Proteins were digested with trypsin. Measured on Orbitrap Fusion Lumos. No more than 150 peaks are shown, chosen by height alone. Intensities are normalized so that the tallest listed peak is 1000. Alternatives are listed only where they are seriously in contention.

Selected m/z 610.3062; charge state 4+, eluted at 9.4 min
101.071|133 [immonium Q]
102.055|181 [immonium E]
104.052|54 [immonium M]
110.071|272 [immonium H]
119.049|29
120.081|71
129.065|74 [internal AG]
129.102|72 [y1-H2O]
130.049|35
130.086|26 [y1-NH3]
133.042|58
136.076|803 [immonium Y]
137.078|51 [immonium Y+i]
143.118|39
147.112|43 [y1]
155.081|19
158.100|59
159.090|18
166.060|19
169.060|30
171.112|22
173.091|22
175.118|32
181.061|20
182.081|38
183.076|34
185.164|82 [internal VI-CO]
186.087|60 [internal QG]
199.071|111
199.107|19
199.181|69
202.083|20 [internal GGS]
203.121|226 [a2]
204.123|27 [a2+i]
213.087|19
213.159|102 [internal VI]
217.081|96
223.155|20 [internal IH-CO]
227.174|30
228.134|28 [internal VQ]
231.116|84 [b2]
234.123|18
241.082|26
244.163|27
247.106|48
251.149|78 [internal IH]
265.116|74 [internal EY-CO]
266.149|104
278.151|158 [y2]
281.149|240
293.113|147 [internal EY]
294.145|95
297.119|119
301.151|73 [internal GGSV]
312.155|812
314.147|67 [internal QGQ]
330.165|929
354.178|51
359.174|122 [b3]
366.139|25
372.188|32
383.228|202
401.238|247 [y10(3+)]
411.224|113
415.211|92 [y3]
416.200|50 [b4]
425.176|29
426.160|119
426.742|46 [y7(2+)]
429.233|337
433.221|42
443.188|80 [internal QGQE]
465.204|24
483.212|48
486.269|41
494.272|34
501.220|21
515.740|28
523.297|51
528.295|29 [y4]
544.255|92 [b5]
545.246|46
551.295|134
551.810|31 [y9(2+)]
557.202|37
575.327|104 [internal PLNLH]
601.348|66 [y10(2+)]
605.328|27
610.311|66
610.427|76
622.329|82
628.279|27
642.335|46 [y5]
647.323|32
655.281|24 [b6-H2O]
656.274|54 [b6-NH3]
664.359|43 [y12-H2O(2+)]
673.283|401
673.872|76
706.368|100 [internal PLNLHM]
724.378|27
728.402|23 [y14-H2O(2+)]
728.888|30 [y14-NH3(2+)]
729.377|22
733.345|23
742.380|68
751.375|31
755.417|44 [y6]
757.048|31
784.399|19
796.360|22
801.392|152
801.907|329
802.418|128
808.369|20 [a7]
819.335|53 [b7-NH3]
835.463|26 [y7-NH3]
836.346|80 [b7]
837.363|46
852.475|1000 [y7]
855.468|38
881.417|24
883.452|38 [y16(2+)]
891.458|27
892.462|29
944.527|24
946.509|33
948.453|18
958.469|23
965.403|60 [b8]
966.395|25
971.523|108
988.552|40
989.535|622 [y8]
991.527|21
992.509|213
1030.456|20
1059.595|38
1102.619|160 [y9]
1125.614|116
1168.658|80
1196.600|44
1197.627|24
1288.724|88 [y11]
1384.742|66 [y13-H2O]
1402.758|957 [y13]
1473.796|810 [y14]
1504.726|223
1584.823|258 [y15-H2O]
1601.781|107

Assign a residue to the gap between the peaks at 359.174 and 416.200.
The spacing comes out at 57.026. That corresponds to glycine (G), residue mass 57.021.

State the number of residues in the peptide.
Its length is 22 residues.

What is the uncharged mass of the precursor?
The expression (m/z − 1.00728) × 4 evaluates to 2437.196 Da.

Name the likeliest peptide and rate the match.
1. MVQGQEYEAGGSVIHPLNLHMK (very high)

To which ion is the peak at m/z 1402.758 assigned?
The peak at m/z 1402.758 is y13: the last 13 residues (GGSVIHPLNLHMK), charge 1+.

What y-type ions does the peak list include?
y1, y2, y3, y4, y5, y6, y7, y8, y9, y10, y11, y13, y14 and y16.

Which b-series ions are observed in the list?
b2, b3, b4, b5, b7 and b8.

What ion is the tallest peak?
m/z 852.475 is y7: the last 7 residues (PLNLHMK), charge 1+.